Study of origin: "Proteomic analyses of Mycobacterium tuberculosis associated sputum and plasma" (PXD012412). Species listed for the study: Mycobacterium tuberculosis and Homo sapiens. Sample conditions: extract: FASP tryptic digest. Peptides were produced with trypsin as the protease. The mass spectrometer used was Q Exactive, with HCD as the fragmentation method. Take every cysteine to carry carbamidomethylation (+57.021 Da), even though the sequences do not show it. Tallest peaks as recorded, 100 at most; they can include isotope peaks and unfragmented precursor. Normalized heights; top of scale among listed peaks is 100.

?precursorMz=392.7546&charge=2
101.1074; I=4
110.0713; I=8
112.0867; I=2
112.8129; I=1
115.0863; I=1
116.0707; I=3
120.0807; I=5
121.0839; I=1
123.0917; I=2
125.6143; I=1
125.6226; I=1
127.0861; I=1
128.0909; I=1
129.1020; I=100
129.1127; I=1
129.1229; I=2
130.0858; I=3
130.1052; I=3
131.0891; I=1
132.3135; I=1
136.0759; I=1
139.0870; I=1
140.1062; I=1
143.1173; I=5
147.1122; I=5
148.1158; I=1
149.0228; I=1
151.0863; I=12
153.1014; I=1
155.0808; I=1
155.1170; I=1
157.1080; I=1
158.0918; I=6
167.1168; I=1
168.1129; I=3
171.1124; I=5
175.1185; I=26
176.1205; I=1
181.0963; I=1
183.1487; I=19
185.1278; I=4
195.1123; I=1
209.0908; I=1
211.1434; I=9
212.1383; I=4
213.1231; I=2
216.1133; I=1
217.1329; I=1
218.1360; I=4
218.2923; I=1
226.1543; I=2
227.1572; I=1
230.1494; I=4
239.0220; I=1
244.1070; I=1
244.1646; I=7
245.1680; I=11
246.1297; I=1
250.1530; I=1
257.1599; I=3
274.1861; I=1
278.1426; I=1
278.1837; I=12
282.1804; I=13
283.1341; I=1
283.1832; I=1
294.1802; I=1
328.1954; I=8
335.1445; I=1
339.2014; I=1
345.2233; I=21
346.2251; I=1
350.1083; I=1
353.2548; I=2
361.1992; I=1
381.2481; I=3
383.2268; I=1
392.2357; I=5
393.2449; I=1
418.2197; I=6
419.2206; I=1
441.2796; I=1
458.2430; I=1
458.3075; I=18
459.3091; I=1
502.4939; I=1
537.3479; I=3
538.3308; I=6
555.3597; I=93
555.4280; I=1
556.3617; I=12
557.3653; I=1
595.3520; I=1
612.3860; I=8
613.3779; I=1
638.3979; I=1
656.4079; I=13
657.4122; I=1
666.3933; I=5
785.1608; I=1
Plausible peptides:
1) KTPIAVR (99%)
Molecular formula: C35H65N11O9; Calculated mass: 783.4967 Da; Mass error: -2.6 ppm; Intensity explained: 56%; Cleavages seen: 6 of 6; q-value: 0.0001; Protein match: Catalase (CAT, P04040); Residues whose order the peaks leave open: none
Assigned peaks: 555.36 -> y5; 175.12 -> y1; 345.22 -> y3; 183.15 -> PI-CO internal; 458.31 -> y4; 282.18 -> PIA internal; 656.41 -> y6; 556.36 -> y5 13C; 278.18 -> y5 2+; 211.14 -> PI internal; 328.20 -> y3-NH3; 158.09 -> y1-NH3; 538.33 -> y5-NH3; 171.11 -> AV internal; 143.12 -> AV-CO internal; 212.14 -> b2-H2O; 185.13 -> IA internal; 230.15 -> b2; 101.11 -> a1; 257.16 -> y2-NH3; 381.25 -> PIAV internal; 213.12 -> b2-NH3; 112.09 -> R-NH3 immonium; 557.37 -> y5 13C2; 638.40 -> y6-H2O; 157.11 -> y1-H2O; 283.18 -> PIA internal 13C; 459.31 -> y4 13C; 346.23 -> y3 13C; 274.19 -> y2; 441.28 -> y4-NH3; 383.23 -> TPIA internal; 657.41 -> y6 13C; 176.12 -> y1 13C; 129.11 -> R immonium